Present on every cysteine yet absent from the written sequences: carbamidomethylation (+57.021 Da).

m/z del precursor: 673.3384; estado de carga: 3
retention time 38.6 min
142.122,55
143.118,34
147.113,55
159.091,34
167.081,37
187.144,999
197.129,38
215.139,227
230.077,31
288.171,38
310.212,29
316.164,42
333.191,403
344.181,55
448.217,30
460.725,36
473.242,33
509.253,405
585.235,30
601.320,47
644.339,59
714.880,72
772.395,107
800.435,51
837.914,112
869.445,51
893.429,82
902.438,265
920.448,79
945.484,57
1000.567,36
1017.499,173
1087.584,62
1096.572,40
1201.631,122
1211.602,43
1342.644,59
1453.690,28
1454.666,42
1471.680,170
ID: TIEMDNLNSSIRPVDWK
Match confidence: secure, 99%
Modified residues: none
Formula: C87H140N24O29S
Mass error: -0.2 ppm
Matched intensity: 66%
Cleavages seen: 11 of 16
Organism: Nezara viridula
Stretches of unproven order: T1-I2, N6-L7, S9-I11, P13-V14
Annotated peaks: 147.11 = y1; 159.09 = imm. W; 187.14 = a2; 197.13 = b2-H2O; 215.14 = b2; 230.08 = internal DN; 316.16 = y2-NH3; 333.19 = y2; 344.18 = b3; 448.22 = y3; 601.32 = y10++; 644.34 = y5; 714.88 = y12++; 772.40 = y13++; 800.44 = y6; 837.91 = y14++; 893.43 = y15-H2O++; 902.44 = y15++; 1087.58 = y9; 1201.63 = y10

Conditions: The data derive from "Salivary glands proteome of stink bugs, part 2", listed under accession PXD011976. The biological material was derived from Nezara viridula. Recorded for this sample: material: salivary glands; sex and stage: mature female; extract: soluble protein extract, trypsin digest. Proteins were cut into peptides with trypsin. Spectra from Q Exactive Plus.